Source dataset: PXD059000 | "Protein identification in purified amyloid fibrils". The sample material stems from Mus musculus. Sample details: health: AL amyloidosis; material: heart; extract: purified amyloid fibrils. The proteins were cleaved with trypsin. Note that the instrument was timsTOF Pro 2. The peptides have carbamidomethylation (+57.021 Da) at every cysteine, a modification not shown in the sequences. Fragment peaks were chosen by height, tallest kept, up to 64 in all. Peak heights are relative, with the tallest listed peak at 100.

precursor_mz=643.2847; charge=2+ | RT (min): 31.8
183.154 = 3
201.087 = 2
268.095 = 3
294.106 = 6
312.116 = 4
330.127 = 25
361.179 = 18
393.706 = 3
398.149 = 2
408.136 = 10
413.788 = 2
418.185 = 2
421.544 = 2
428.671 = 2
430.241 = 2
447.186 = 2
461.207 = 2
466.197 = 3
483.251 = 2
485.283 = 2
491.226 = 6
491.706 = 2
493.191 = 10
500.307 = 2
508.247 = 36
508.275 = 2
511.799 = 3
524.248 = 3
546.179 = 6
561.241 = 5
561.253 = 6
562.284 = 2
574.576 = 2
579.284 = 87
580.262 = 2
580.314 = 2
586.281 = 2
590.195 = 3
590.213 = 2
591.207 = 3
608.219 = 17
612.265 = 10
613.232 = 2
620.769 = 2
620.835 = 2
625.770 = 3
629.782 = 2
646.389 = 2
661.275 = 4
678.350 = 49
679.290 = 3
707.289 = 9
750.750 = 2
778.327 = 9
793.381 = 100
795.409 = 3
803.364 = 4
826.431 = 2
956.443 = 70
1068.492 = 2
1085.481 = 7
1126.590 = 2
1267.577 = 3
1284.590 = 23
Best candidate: [Formyl]-TAEYDVAFGER
Confidence: high, 90%
Mods: formylation on the N-terminus
Elemental formula: C56H80N14O21
Precursor error: -5.8 ppm
Bonds covered: 7 of 10
Measured neutral mass: 1284.555 Da
Peak annotations:
183.154 = 3 n/a
201.087 = 2 b2
268.095 = 3 n/a
294.106 = 6 n/a
312.116 = 4 b3-18
330.127 = 25 b3
361.179 = 18 y3
393.706 = 3 n/a
398.149 = 2 n/a
408.136 = 10 internal EYD
413.788 = 2 n/a
418.185 = 2 n/a
421.544 = 2 n/a
428.671 = 2 n/a
430.241 = 2 n/a
447.186 = 2 n/a
461.207 = 2 n/a
466.197 = 3 n/a
483.251 = 2 n/a
485.283 = 2 n/a
491.226 = 6 y4-17
491.706 = 2 n/a
493.191 = 10 b4
500.307 = 2 n/a
508.247 = 36 y4
508.275 = 2 n/a
511.799 = 3 n/a
524.248 = 3 n/a
546.179 = 6 n/a
561.241 = 5 n/a
561.253 = 6 n/a
562.284 = 2 n/a
574.576 = 2 n/a
579.284 = 87 y5
580.262 = 2 n/a
580.314 = 2 n/a
586.281 = 2 n/a
590.195 = 3 n/a
590.213 = 2 b5-18
591.207 = 3 n/a
608.219 = 17 b5
612.265 = 10 n/a
613.232 = 2 n/a
620.769 = 2 n/a
620.835 = 2 n/a
625.770 = 3 n/a
629.782 = 2 n/a
646.389 = 2 n/a
661.275 = 4 n/a
678.350 = 49 y6
679.290 = 3 a6
707.289 = 9 b6
750.750 = 2 n/a
778.327 = 9 b7
793.381 = 100 y7
795.409 = 3 n/a
803.364 = 4 n/a
826.431 = 2 n/a
956.443 = 70 y8
1068.492 = 2 n/a
1085.481 = 7 y9
1126.590 = 2 n/a
1267.577 = 3 n/a
1284.590 = 23 n/a